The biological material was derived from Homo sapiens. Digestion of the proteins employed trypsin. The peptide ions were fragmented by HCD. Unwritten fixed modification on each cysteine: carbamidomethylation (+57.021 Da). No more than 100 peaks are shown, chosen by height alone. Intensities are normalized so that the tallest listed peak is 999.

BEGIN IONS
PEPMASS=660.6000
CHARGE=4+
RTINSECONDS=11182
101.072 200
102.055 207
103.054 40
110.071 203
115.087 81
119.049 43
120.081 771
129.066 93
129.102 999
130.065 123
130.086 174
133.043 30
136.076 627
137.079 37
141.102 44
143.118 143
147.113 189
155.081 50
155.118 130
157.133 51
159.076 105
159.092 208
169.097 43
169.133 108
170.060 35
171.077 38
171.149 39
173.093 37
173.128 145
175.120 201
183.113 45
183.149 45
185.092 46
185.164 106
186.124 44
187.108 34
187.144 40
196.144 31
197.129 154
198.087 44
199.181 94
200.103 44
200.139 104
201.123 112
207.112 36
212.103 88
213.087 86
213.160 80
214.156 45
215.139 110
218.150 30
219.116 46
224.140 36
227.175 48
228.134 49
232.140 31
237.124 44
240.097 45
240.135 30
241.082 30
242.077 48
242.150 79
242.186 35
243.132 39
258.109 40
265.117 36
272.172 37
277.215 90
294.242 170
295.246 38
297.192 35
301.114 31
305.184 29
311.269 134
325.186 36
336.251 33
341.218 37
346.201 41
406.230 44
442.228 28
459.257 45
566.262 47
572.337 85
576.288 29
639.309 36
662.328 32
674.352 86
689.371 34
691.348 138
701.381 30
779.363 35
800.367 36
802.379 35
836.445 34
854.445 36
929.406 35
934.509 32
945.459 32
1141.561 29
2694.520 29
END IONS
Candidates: {"KSTAALEEDAQILKVIEAYCTSAK": 0.90}
Molecular formula: C114H191N29O40S; Monoisotopic mass: 2638.3524 Da; Share of listed intensity explained: 38%; Residues whose order the peaks leave open: K1-T3, E8-D9, A10-K14, V15-I16, A18-Y19
Explained peaks:
y1	147.113
y2	218.150
y3	305.184
y4	406.230
y5	566.262
y7	800.367
y8	929.406
y10	1141.561
b3++	159.092
b5	459.257
b6	572.337
b7	701.381
b9	945.459
y1-H2O	129.102
y1-NH3	130.086
y2-H2O	200.139
y2-NH3	201.123
b5-NH3	442.228
imm(Q)	101.072
imm(E)	102.055
imm(C(cam))	133.043
imm(Y)	136.076
imm(Y) iso1	137.079